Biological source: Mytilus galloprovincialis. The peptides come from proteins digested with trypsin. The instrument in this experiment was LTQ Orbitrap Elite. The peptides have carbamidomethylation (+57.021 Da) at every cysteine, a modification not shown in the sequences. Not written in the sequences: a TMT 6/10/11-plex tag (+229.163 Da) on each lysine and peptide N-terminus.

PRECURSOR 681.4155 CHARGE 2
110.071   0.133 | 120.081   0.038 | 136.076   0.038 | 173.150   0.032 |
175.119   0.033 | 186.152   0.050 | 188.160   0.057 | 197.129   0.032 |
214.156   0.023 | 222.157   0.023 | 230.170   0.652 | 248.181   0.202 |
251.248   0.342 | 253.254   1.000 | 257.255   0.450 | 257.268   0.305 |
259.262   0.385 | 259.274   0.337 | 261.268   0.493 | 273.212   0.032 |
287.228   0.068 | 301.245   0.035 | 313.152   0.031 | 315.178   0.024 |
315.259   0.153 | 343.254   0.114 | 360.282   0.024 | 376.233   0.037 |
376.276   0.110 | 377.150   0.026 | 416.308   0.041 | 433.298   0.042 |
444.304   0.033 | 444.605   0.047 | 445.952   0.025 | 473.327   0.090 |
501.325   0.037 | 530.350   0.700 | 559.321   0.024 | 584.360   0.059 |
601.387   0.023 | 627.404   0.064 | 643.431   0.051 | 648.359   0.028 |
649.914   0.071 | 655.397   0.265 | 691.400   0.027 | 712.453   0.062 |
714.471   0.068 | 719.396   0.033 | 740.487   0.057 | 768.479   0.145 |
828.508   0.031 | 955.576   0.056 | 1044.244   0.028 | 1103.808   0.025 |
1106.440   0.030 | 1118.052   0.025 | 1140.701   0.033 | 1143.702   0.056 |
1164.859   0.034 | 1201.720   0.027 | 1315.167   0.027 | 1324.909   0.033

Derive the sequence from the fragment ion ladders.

For the precursor at m/z 681.4155 in charge state 2+, the neutral mass is 1360.816 Da.

From the C-terminus, the y series, with water plus one proton (19.018) as its origin:
y1 376.276: +357.258 = K(+229.16)
y2 433.298: +57.022 = G
y3 530.350: +97.052 = P
y4 643.431: +113.081 = L/I
y5 714.471: +71.040 = A
Final y -> MH+: 647.35 = residues not identified by this step

b-ion ladder, read starting at the N-terminus, from a single proton (1.007):
b1 343.254: +342.247 = L/I with the terminal +229.16
b2 444.304: +101.050 = T
b3 501.325: +57.021 = G
b4 648.359: +147.034 = M(+15.99)
b5 719.396: +71.037 = A

The matched peptide is ITGM[Oxidation]AIPGK, calculated mass 1360.815 Da. Telling L from I takes more than these masses.

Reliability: confident
Matched peaks: {"376.276": "y(1)", "433.298": "y(2)", "530.350": "y(3)", "643.431": "y(4)", "714.471": "y(5)", "343.254": "b(1)", "444.304": "b(2)", "501.325": "b(3)", "648.359": "b(4)", "719.396": "b(5)", "955.576": "y(8)-CH4SO", "584.360": "b(4)-CH4SO", "655.397": "b(5)-CH4SO", "768.479": "b(6)-CH4SO", "315.259": "a(1)", "416.308": "a(2)", "473.327": "a(3)", "691.400": "a(5)", "230.170": "whole tag"}